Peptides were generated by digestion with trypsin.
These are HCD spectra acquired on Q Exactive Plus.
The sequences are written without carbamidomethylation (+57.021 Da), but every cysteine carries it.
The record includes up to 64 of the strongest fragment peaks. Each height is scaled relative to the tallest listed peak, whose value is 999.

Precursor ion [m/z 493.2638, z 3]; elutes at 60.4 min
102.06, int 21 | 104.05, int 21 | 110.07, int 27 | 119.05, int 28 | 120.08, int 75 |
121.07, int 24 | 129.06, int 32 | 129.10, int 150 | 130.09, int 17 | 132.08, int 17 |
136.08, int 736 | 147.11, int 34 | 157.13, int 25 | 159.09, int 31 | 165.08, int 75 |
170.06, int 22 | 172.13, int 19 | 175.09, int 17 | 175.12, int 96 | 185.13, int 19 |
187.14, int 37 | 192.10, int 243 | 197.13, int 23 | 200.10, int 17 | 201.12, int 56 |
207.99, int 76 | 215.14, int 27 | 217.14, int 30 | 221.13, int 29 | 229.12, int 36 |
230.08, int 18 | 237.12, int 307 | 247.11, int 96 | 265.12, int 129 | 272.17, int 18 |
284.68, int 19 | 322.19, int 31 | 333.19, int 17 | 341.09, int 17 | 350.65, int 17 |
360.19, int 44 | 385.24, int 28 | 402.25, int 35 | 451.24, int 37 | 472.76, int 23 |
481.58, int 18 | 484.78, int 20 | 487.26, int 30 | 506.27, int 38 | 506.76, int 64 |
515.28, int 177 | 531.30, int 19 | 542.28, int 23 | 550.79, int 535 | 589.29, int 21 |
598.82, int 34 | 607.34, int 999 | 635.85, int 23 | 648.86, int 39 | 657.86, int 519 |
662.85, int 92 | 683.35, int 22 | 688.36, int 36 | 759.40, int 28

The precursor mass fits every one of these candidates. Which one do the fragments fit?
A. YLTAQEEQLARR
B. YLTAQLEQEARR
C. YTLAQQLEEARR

The peptide is YTLAQQLEEARR (C). How many b and y ions does each candidate match? 6 for A, 7 for B and 9 for C.

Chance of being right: 0.99
What each peak is:
imm(E): 102.06
imm(Y): 136.08
internal LA-CO: 157.13
y1: 175.12
internal LA: 185.13
internal TL-CO: 187.14
internal TL-H2O: 197.13
internal AQ: 200.10
internal TL: 215.14
a2: 237.12
b2-H2O: 247.11
b2: 265.12
b3-H2O: 360.19
y3: 402.25
y7²⁺: 451.24
precursor-H2O³⁺: 487.26
y8-H2O²⁺: 506.27
y8-NH3²⁺: 506.76
y8²⁺: 515.28
y4: 531.30
y9-NH3²⁺: 542.28
y9²⁺: 550.79
y10-NH3²⁺: 598.82
y10²⁺: 607.34
y11-H2O²⁺: 648.86
y11²⁺: 657.86